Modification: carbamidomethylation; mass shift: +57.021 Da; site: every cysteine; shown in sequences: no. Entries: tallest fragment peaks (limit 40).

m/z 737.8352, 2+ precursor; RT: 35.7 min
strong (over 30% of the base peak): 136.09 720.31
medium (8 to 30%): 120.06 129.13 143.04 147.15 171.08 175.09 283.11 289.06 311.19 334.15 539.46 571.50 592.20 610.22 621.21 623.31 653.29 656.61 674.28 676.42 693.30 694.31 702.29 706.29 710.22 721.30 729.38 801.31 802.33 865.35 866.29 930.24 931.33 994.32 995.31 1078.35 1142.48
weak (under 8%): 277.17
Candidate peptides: {"VAYFEGDNEM(ox)KR": "almost certain"}
PTMs: oxidation on M10; Theoretical neutral mass: 1473.6558 Da; Precursor error: +0.0 ppm; Backbone bonds with an ion: 6 of 11; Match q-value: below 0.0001; Neutral mass: 1473.656 Da
Annotated peaks: 136.09 = imm. Y, 175.09 = y1, 571.50 = y9²⁺, 171.08 = b2, 334.15 = b3, 865.35 = y7, 693.30 = y5, 592.20 = b5-H2O, 610.22 = b5, 994.32 = y8, 143.04 = a2, 120.06 = imm. F

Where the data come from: Source organism: Salmonella phage SPN3US. Sample conditions: material: cells; medium: M9CA medium with glucose. The proteins underwent trypsin digestion. Instrument: Orbitrap Fusion Lumos. Fragment tolerance: 0.5 m/z.